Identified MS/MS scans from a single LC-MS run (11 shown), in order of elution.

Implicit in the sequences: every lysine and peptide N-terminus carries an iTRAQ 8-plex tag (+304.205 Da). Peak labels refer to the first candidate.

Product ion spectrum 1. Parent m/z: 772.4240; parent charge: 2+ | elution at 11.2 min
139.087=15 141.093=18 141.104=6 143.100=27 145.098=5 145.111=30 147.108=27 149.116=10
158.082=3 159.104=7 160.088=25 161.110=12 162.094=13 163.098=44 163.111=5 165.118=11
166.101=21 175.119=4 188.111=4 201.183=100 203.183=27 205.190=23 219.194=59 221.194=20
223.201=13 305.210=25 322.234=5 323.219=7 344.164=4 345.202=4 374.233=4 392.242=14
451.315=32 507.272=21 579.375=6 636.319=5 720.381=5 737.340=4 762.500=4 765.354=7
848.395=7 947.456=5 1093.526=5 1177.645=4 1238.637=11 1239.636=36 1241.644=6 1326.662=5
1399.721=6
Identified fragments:
451.315  y1+
305.210  intact tag
507.272  b2+
392.242  b1+
765.354  b4+
848.395  b5-H2O+
579.375  y2+
947.456  b6-H2O+
1093.526  b7+
636.319  b3+
Potential peptides:
1) SDEETVQK [90%]
Modifications: only the fixed ones | Formula: C51[13C]14H110N16[15N]2O24

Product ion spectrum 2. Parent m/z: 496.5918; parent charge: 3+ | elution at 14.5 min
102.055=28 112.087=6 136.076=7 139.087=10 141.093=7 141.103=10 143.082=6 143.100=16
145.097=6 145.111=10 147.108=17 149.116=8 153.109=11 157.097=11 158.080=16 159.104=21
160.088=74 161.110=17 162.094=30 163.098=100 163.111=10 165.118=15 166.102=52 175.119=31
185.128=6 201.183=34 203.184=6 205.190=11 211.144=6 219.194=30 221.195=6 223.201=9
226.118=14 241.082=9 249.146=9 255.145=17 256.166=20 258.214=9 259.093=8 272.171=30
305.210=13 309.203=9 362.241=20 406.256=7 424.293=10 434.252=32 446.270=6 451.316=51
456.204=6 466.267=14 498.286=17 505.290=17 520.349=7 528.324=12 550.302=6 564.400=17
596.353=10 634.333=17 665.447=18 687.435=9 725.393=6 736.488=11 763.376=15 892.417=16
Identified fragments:
434.252  b1+
175.119  y1+
272.171  y2+
102.055  immonium E
505.290  b2+
634.333  b3+
255.145  y2-NH3+
892.417  b5+
763.376  b4+
305.210  intact tag
596.353  y5+
249.146  y4++
406.256  a1+
112.087  immonium R-NH3
725.393  y6+
Potential peptides:
1) EAEEEVPQPR [99%]
Modifications: only the fixed ones | Formula: C56[13C]7H102N17[15N]O23

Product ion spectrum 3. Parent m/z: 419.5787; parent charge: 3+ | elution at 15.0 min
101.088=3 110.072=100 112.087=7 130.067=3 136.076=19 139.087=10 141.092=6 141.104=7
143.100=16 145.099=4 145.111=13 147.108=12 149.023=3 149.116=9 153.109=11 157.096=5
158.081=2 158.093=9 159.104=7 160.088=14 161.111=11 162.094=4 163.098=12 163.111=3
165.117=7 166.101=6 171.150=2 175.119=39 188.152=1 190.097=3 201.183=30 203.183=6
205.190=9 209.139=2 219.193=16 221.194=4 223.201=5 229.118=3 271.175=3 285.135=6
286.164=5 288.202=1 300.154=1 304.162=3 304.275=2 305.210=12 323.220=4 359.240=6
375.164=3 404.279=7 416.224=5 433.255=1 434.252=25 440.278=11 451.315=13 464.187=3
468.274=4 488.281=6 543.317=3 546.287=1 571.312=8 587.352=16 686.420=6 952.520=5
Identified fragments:
110.072  immonium H
175.119  y1+
434.252  b1+
587.352  y5+
305.210  intact tag
158.093  y1-NH3+
571.312  b2+
112.087  immonium R-NH3
686.420  y6+
488.281  y4+
359.240  y3+
286.164  b2++
271.175  y2-NH3+
543.317  a2+
288.202  y2+
300.154  int(VEA)
Potential peptides:
1) EHVVEALR [99%]
Modifications: only the fixed ones | Formula: C48[13C]7H93N16[15N]O16

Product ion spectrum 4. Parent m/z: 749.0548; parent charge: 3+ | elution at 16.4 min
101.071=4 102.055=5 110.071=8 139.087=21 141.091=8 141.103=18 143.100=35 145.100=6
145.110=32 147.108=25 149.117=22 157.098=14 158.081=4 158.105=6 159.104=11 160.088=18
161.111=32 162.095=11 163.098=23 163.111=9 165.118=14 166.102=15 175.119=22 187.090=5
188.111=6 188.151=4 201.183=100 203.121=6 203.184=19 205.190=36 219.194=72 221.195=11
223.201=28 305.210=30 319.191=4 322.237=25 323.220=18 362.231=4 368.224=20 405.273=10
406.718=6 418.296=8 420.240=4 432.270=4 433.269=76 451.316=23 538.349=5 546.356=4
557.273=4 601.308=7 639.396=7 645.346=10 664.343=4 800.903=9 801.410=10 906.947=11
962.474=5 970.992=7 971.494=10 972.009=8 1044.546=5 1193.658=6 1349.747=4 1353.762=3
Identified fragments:
433.269  b1+
305.210  intact tag
451.316  y1+
906.947  y13++
405.273  a1+
801.410  y11++ isotope
645.346  b3+
800.903  y11++
601.308  b8++
639.396  y3+
1044.546  y6+
538.349  y2+
102.055  immonium E
101.071  immonium Q
Potential peptides:
1) QPDVGREDFEETSK [90%]
Modifications: only the fixed ones | Formula: C82[13C]14H153N25[15N]2O34

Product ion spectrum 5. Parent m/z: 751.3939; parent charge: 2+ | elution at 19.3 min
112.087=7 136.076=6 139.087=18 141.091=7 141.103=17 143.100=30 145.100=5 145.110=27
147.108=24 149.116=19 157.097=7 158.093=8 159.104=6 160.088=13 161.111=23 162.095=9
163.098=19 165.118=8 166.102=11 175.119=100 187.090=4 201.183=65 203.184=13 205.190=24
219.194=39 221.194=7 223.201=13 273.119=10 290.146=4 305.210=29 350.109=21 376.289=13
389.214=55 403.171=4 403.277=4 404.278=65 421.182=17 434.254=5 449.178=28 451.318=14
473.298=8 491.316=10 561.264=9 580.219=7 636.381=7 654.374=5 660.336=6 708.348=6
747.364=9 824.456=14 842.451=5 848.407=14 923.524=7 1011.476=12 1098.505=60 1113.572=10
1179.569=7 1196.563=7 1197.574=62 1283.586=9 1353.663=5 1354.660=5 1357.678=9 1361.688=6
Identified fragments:
175.119  y1+
404.278  b1+
1098.505  y10+
389.214  y3+
305.210  intact tag
848.407  y8+
824.456  b5-H2O+
376.289  a1+
1011.476  y9+
1113.572  b8+
491.316  b2+
273.119  y2-NH3+
747.364  y7+
561.264  y5+
473.298  b2-H2O+
158.093  y1-NH3+
112.087  immonium R-NH3
923.524  b6-H2O+
136.076  immonium Y
660.336  y6+
654.374  b3+
842.451  b5+
290.146  y2+
Potential peptides:
1) VSYTSVGDVDR [99%]
Modifications: only the fixed ones | Formula: C57[13C]7H104N17[15N]O23

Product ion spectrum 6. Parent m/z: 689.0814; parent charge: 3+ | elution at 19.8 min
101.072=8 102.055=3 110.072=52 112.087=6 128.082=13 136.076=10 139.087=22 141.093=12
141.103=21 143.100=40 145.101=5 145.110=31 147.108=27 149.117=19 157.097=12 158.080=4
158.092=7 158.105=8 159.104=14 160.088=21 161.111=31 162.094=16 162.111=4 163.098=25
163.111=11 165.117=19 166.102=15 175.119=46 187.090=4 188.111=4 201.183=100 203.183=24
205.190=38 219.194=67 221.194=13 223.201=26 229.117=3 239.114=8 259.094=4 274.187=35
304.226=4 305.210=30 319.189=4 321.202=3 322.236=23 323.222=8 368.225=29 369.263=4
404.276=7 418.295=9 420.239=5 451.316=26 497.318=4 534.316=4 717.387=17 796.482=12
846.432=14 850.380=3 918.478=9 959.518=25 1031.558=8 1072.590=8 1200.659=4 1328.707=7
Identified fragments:
175.119  y1+
274.187  y2+
305.210  intact tag
959.518  y8+
717.387  y6+
846.432  y7+
1072.590  y9+
101.072  immonium Q
1328.707  y11+
158.092  y1-NH3+
112.087  immonium R-NH3
1200.659  y10+
369.263  b1++
497.318  b3++
102.055  immonium E
Potential peptides:
1) KQQILESQVEVR [99%]
Modifications: only the fixed ones | Formula: C76[13C]14H157N25[15N]2O27

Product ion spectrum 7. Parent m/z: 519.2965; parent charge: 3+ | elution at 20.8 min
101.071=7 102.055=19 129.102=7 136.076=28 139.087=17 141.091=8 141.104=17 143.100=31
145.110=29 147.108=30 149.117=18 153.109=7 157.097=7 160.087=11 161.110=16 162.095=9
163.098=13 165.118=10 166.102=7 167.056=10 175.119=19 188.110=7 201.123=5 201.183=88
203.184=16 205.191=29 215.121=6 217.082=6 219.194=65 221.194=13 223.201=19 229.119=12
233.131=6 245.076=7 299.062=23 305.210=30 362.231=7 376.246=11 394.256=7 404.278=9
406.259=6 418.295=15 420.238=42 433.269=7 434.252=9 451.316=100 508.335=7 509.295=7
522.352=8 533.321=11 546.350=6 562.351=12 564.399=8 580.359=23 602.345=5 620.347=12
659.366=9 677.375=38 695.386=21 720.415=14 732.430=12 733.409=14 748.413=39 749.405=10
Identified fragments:
451.316  y1+
420.238  b1+
748.413  b5+
677.375  b4+
305.210  intact tag
580.359  y2+
695.386  y3+
102.055  immonium E
720.415  a5+
562.351  y2-H2O+
620.347  b3+
533.321  b2+
659.366  b4-H2O+
602.345  b3-H2O+
Potential peptides:
1) DLSGALDEK [99%]
Modifications: only the fixed ones | Formula: C53[13C]14H114N16[15N]2O23

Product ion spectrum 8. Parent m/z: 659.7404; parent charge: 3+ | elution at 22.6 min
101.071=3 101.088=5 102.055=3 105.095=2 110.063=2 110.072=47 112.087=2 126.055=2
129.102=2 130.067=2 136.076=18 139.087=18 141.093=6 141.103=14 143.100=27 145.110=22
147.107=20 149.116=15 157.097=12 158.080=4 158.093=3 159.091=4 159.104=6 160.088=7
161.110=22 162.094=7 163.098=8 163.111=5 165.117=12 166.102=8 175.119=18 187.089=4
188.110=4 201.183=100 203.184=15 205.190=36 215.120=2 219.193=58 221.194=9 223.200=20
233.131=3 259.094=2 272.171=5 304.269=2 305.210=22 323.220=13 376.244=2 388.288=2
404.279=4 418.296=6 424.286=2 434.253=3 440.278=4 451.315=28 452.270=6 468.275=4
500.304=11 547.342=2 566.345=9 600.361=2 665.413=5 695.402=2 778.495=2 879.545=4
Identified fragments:
451.315  y1+
305.210  intact tag
500.304  b3++
566.345  y2+
665.413  y3+
440.278  y5++
879.545  y5+
778.495  y4+
600.361  b5++
424.286  a1+
Potential peptides:
1) FKDVTLVDK [90%]
Modifications: only the fixed ones | Formula: C70[13C]21H153N20[15N]3O24

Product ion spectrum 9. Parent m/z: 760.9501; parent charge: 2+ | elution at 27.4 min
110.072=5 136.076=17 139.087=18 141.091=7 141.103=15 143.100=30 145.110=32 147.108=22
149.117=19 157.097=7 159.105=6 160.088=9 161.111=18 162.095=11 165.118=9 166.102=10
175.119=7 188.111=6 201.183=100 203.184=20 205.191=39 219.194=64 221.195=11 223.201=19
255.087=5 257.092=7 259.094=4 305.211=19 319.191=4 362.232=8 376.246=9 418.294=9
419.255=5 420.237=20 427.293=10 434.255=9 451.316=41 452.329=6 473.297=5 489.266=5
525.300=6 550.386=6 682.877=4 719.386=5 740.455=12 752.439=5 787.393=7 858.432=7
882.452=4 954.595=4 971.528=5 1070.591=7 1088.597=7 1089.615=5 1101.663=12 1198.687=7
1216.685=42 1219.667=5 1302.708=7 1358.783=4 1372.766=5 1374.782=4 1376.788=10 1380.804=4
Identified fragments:
451.316  y1+
305.211  intact tag
136.076  immonium Y
362.232  b1+
1070.591  b7+
787.393  b4+
858.432  b5+
550.386  y2+
525.300  b2+
971.528  b6+
752.439  precursor-NH3++
Potential peptides:
1) GYFDALVK [90%]
Modifications: only the fixed ones | Formula: C58[13C]14H113N15[15N]2O18

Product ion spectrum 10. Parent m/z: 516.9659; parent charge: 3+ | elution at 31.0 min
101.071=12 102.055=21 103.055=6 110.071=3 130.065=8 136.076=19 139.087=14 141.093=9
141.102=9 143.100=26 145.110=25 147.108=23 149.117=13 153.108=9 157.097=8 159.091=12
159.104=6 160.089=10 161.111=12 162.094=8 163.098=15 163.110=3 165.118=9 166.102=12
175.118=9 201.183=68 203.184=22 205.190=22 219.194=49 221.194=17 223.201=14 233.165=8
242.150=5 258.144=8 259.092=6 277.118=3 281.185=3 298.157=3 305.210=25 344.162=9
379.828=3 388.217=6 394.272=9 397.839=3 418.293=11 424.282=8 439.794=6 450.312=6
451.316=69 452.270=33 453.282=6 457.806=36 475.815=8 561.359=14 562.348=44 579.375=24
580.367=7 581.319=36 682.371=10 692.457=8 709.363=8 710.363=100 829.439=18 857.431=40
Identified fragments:
710.363  b3+
451.316  y1+
562.348  y2-NH3+
857.431  b4+
581.319  b2+
305.210  intact tag
579.375  y2+
102.055  immonium E
829.439  a4+
561.359  y2-H2O+
101.071  immonium Q
682.371  a3+
692.457  y3+
424.282  a1+
Potential peptides:
1) FEEFLQK [98%]
Modifications: only the fixed ones | Formula: C59[13C]14H113N15[15N]2O19

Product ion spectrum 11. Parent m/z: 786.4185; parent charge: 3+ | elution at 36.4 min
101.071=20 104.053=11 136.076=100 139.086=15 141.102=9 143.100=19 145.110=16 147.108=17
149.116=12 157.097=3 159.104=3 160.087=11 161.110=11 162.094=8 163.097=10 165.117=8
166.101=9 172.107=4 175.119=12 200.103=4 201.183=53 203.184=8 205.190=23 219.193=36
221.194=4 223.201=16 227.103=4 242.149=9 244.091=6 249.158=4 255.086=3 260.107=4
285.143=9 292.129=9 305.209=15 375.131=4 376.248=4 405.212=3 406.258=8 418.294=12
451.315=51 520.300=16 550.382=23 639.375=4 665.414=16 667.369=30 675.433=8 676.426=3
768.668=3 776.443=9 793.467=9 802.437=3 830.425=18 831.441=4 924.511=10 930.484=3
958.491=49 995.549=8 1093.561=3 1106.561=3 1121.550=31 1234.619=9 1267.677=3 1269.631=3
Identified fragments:
136.076  immonium Y
451.315  y1+
958.491  b5+
1121.550  b6+
667.369  b3+
550.382  y2+
101.071  immonium Q
830.425  b4+
520.300  b2+
665.414  y3+
305.209  intact tag
104.053  immonium M
924.511  y5+
776.443  y4-NH3+
242.149  int(IQ)
1234.619  b7+
793.467  y4+
292.129  int(YQ)
406.258  b1+
995.549  y6+
244.091  int(QD)
172.107  int(QA-CO)
375.131  int(MQD)
260.107  int(MQ)
200.103  int(QA)
639.375  a3+
405.212  int(QYI)
802.437  a4+
1093.561  a6+
1106.561  y7-NH3+
Potential peptides:
1) TNFYQYIQAMQDVK [99%]
Modifications: only the fixed ones | Formula: C93[13C]14H165N25[15N]2O30S

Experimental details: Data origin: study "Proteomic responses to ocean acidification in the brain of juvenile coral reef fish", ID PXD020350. The specimen is from Acanthochromis polyacanthus. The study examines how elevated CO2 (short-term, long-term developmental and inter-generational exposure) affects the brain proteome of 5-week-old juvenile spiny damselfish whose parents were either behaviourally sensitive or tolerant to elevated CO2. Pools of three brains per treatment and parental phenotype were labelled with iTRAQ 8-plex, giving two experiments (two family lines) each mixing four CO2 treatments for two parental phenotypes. The sample: material: whole brain; time: juvenile, 5 weeks old; extract: protein, tryptic peptides, SCX fractionated; mixed channels: control and elevated CO2 (short-term, long-term, inter-generational) for sensitive and tolerant parental phenotypes. The digestion used trypsin. The experiment used Q Exactive HF as its mass spectrometer.